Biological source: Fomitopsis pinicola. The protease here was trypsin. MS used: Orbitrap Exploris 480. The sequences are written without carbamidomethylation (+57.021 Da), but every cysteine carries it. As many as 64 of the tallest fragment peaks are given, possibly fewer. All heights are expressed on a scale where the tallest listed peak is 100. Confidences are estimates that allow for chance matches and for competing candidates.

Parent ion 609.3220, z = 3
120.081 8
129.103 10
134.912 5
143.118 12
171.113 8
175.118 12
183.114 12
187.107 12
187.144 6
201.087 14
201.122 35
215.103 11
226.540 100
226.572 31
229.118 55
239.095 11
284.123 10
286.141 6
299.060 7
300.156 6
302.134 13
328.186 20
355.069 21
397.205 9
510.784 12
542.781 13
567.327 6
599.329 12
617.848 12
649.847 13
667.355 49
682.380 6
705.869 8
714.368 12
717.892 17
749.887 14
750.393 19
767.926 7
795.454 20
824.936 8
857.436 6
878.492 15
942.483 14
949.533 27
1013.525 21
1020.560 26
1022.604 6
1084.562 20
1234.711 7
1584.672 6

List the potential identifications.
IDVAETLAAM(+15.99)KPTFFR, probability 0.99

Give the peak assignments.
175.118 → y1
667.355 → y5
795.454 → y6
942.483 → y7
1013.525 → y8
1084.562 → y9
542.781 → y9++
599.329 → y10++
649.847 → y11++
714.368 → y12++
749.887 → y13++
229.118 → b2
328.186 → b3
1020.560 → y9-CH4SO
510.784 → y9-CH4SO++
567.327 → y10-CH4SO++
617.848 → y11-CH4SO++
717.892 → y13-CH4SO++
201.122 → a2
143.118 → internal VA-CO
171.113 → internal VA
187.107 → internal DV-CO
201.087 → internal AE
215.103 → internal DV
284.123 → internal AET-H2O
286.141 → internal DVA
300.156 → internal VAE
302.134 → internal AET
120.081 → immonium F
750.393 → y13++ M+1

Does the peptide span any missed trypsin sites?
None were missed.

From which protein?
non-reducing end alpha-L-arabinofuranosidase (FOMPIDRAFT_47951, S8DV44, Fomitopsis schrenkii), residues 218 to 233.